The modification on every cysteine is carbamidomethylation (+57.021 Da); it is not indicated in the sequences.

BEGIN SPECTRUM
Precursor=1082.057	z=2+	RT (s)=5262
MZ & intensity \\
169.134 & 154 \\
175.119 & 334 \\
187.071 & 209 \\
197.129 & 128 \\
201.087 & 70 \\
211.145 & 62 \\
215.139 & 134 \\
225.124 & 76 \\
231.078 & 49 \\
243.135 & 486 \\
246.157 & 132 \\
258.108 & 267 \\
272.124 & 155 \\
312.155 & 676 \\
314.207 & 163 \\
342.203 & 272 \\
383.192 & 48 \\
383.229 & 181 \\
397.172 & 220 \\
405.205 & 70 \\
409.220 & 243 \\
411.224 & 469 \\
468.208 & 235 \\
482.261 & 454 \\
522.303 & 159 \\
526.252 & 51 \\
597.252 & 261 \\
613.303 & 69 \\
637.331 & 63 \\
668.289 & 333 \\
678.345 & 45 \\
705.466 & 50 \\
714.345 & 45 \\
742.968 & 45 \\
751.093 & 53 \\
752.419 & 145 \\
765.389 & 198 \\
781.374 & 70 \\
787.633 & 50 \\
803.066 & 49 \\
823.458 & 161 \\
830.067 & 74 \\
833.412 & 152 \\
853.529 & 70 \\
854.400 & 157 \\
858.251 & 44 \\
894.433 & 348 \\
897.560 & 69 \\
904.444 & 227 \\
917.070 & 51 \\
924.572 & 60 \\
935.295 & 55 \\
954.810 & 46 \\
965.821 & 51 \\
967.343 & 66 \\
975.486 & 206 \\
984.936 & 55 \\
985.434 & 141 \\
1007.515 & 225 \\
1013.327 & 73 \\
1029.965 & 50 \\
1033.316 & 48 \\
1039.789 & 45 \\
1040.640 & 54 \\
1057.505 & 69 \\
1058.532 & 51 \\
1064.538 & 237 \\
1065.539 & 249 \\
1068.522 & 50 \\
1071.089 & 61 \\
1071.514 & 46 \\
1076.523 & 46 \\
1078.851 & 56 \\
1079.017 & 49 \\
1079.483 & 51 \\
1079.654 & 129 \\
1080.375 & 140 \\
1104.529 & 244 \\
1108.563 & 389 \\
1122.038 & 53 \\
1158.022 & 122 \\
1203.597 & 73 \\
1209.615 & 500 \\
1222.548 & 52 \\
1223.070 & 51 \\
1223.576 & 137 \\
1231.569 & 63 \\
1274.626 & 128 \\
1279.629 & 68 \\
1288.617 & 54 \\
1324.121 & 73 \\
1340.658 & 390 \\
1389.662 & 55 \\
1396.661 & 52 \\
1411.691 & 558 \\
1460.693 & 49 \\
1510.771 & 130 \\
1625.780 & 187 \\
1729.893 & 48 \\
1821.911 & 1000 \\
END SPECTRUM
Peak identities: y1 +R at 175.119, y2 +A at 246.157, y3 +Y at 409.220, y4 +I at 522.303, y5 +D at 637.331, y6 +Q at 765.389, y7 +E at 894.433, y8 +L at 1007.515, y9 +T at 1108.563, y10 +T at 1209.615, y11 +M at 1340.658, y12 +A at 1411.691, y13 +V at 1510.771, y14 +D at 1625.780, y16 +PV at 1821.911, b2 +T[+27.9949]L at 243.135, b3 +V at 342.203, b7 at 752.419, b8 +A at 823.458, b2-H2O at 225.124, a2 at 215.139, a3 at 314.207, int. VP-CO at 169.134, int. VP at 197.129, int. EQ at 258.108, int. PVD at 312.155, int. VPVD at 411.224, int. PVDVA at 482.261, int. PVDVAM at 613.303
Proposed peptides: {"T[+27.9949]LVPVDVAMTTLEQDIYAR": 0.45, "[+27.9949]-TLVPVDVAMTTLEQDIYAR": 0.40}
Too few site-determining ions to place the modification firmly.
Precursor neutral mass: 2162.099 Da

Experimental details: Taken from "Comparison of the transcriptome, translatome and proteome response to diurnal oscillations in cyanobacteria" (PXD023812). Taxonomy: Synechocystis sp. PCC 6803 substr. GT-I. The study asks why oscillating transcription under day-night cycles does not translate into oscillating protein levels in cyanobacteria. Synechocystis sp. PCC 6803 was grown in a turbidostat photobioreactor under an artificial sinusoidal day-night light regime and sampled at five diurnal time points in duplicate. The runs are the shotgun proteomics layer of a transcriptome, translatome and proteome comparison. Sample details: strain: PCC 6803 substrain GT-I; material: cells; medium: BG-11; setting: turbidostat photobioreactor, artificial day-night light regime, 7% CO2. The proteins underwent trypsin digestion. Instrument: Q Exactive HF; fragmentation: HCD.